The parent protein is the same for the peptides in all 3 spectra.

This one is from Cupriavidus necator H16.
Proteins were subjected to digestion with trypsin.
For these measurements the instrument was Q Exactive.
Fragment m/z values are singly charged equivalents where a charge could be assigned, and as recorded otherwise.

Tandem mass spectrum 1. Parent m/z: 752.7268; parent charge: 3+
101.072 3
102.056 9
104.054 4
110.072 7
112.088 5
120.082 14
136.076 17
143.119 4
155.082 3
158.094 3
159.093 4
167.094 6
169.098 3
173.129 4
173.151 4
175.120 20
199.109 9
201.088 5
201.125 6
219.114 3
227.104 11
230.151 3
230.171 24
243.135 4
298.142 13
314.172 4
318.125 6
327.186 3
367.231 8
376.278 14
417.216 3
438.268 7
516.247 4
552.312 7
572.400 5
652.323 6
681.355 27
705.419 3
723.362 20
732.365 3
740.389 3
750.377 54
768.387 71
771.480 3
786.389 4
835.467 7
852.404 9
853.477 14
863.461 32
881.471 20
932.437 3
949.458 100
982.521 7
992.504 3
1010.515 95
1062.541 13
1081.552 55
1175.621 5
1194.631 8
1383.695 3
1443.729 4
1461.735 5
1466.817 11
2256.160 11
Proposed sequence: [TMT6plex]-HAGGESLEALLPEAFAVC[Carbamidomethyl]R 99%
Peak annotations:
imm. E: 102.056
imm. H: 110.072
imm. R-NH3: 112.088
imm. F: 120.082
y1-NH3: 158.094
int SL-CO: 173.129
y1: 175.120
int PE-CO: 199.109
int EA: 201.088
int SL: 201.125
int AF: 219.114
int PE: 227.104
tag ion: 230.171
int LE: 243.135
int PEA: 298.142
int LEA: 314.172
y2-NH3: 318.125
b1: 367.231
b2: 438.268
int PEAFA: 516.247
b4: 552.312
y5: 652.323
b5: 681.355
y6: 723.362
a6: 740.389
b6-H2O: 750.377
b6: 768.387
y7: 852.404
a7: 853.477
b7-H2O: 863.461
b7: 881.471
y8-NH3: 932.437
y8: 949.458
a8: 982.521
b8-H2O: 992.504
b8: 1010.515
y9: 1062.541
b9: 1081.552
y10: 1175.621
b10: 1194.631
precursor: 2256.160

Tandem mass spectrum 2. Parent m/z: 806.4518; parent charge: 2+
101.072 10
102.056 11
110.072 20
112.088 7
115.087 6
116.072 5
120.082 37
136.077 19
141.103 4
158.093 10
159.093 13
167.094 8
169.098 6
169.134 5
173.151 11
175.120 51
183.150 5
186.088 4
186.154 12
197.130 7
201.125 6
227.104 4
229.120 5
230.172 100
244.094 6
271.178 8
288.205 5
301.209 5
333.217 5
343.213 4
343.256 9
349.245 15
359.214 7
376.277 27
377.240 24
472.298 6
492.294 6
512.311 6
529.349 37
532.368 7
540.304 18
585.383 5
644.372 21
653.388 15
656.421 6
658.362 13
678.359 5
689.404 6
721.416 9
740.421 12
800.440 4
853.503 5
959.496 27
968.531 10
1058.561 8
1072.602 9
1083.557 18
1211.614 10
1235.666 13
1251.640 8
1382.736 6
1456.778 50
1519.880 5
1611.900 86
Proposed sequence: [TMT6plex]-FYLSLDDQLLR 99%
Peak annotations:
imm. Q: 101.072
imm. R-NH3: 112.088
imm. F: 120.082
imm. Y: 136.077
y1-NH3: 158.093
y1: 175.120
tag ion: 230.172
y2-NH3: 271.178
y2: 288.205
a1: 349.245
b1: 377.240
a2: 512.311
y4: 529.349
b2: 540.304
y5: 644.372
b3: 653.388
b4: 740.421
b5: 853.503
b6: 968.531
y9: 1072.602
b7: 1083.557
b8: 1211.614
y10: 1235.666
precursor: 1611.900

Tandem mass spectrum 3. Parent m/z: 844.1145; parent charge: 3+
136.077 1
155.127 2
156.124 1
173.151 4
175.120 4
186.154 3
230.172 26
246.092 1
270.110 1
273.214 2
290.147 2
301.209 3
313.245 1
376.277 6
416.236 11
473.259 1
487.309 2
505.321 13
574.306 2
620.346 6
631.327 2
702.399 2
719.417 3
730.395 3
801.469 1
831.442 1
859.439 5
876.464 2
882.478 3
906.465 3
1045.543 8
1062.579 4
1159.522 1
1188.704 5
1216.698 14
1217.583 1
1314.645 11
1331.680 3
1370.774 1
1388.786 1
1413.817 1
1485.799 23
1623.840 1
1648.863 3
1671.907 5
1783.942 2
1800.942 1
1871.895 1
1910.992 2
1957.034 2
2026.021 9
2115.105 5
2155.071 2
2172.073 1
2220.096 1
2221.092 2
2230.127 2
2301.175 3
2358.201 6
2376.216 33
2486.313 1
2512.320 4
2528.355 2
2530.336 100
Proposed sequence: [TMT6plex]-ADGTGVEK[TMT6plex]PGDYYVDEK[TMT6plex] 99%
Peak annotations:
imm. Y: 136.077
tag ion: 230.172
int PGD: 270.110
a1: 273.214
b1: 301.209
y1: 376.277
b2: 416.236
b3: 473.259
y2-H2O: 487.309
y2: 505.321
b4: 574.306
y3: 620.346
b5: 631.327
a6: 702.399
y4: 719.417
b6: 730.395
a7: 831.442
b7: 859.439
y5: 882.478
b13^2: 906.465
y6: 1045.543
a8: 1188.704
b8: 1216.698
y8: 1217.583
y9: 1314.645
b10: 1370.774
b11: 1485.799
b12: 1648.863
y10: 1671.907
y11: 1800.942
b14: 1910.992
y13: 1957.034
b15: 2026.021
y15: 2115.105
b16: 2155.071
y16: 2230.127
precursor: 2530.336

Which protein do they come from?
Protein translocase subunit SecA (secA, Q0K6N3).

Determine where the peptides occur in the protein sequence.
HAGGESLEALLPEAFAVCR (54-72), ADGTGVEKPGDYYVDEK (255-271), FYLSLDDQLLR (596-606).

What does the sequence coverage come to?
They cover 47 of 925 residues (5%).